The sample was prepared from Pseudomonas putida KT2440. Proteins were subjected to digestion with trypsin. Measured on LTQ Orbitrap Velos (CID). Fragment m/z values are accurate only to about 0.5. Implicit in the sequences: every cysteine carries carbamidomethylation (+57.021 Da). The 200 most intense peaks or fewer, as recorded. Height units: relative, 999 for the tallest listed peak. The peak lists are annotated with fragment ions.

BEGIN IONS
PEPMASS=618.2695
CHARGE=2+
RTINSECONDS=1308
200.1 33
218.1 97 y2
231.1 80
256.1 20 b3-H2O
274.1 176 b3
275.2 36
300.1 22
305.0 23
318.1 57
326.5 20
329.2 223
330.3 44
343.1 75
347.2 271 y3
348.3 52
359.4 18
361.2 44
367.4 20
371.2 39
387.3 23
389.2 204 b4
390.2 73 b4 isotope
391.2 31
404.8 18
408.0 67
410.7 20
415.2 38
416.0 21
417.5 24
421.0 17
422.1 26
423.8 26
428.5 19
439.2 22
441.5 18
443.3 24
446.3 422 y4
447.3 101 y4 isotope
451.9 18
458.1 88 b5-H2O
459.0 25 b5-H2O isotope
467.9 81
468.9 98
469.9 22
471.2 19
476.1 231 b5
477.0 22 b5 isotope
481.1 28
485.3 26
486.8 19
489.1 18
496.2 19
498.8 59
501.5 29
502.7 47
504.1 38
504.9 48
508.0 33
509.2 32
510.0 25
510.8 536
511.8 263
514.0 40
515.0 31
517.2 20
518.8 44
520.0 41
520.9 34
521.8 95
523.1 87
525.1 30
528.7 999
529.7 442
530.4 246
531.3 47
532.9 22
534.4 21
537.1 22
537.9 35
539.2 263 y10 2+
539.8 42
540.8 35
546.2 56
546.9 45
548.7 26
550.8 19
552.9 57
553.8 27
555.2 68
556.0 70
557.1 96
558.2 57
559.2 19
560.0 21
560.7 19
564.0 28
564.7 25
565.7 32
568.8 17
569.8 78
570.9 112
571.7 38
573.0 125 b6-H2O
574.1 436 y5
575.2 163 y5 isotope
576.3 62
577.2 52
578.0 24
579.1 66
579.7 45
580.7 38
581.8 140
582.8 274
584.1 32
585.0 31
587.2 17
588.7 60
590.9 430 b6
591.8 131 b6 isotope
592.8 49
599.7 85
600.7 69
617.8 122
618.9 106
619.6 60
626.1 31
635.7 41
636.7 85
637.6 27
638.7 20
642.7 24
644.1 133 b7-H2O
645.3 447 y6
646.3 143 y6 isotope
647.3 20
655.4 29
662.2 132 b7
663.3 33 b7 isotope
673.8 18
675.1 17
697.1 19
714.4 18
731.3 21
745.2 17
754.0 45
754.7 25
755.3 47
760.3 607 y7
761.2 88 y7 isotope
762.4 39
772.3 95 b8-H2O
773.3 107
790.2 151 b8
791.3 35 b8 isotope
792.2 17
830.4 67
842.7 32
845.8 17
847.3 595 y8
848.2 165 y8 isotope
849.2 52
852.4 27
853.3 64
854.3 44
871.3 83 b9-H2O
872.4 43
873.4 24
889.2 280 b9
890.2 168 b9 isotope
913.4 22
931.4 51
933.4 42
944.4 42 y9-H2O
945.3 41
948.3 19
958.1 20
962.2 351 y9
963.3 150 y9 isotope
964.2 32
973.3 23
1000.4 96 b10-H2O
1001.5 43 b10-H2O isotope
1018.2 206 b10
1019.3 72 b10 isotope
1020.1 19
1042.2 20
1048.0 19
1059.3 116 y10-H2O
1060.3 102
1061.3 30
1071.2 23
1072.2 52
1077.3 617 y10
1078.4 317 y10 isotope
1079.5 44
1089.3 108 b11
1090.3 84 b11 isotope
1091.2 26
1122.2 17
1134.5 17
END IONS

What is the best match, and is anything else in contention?
SADDSDAQVEAK (prob. 99%)

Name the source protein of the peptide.
Iron-sulfur cluster-binding protein (PP_4259, Q88F40), residues 451 to 462.

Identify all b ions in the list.
b3, b4, b5, b6, b7, b8, b9, b10 and b11.